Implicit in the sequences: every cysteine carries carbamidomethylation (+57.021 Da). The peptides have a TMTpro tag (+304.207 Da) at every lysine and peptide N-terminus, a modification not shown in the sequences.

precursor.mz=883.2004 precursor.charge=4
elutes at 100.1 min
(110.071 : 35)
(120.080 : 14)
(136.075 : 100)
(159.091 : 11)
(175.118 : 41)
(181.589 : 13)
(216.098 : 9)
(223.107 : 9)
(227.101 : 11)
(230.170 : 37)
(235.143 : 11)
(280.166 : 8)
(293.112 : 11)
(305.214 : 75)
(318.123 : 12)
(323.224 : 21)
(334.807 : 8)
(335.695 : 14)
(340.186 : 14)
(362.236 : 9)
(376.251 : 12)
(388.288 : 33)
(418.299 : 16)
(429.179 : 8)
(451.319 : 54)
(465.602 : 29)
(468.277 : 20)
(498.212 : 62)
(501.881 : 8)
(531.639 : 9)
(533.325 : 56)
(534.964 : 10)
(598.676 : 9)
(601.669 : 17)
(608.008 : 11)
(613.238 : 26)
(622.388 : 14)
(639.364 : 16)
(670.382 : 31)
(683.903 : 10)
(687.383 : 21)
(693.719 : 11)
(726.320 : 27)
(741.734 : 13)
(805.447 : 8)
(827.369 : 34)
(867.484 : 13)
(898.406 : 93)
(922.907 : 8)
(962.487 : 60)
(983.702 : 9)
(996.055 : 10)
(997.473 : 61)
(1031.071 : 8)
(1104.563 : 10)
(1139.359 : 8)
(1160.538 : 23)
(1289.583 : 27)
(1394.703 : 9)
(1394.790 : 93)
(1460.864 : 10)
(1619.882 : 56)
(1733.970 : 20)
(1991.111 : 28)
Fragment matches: 175.118 (y1+), 498.212 (y3+), 613.238 (y4+), 726.320 (y5+), 827.369 (y6+), 898.406 (y7+), 997.473 (y8+), 1160.538 (y9+), 1289.583 (y10+), 418.299 (b1+), 533.325 (b2+), 670.382 (b3+), 335.695 (b3++), 962.487 (b5+), 1394.790 (b6+), 465.602 (b6+++), 1733.970 (b9+), 867.484 (b9++), 1991.111 (b12+), 996.055 (b12++), 318.123 (y2-NH3+), 227.101 (int. PE), 293.112 (int. YE), 340.186 (int. PEL), 110.071 (Imm-H), 136.075 (Imm-Y), 305.214 (whole tag)
What it could be:
1. LDHYEKPELSLGSYEYVATLDYCR 99%
Modifications: only the fixed ones; Formula: C147[13C]14H243N33[15N]4O49S; Monoisotopic mass: 3528.7732 Da; Error: -0.2 ppm; Bonds covered: 16 of 23; Protein match: SEC24 homolog D, COPII coat complex component (Sec24d, Q6NXL1); Residues: 409-432; Protein's organism: Mus musculus; Residues the ladder does not order: Y4-E5, P7-L9, S10-G12, S13-Y14, Y22-C23

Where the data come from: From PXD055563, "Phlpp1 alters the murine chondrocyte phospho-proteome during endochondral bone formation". This one is from Mus musculus. Sample conditions: material: chondrocytes; extract: total protein (unenriched); fraction: 03. Proteins were proteolysed with trypsin. Data acquired on Orbitrap Fusion Lumos.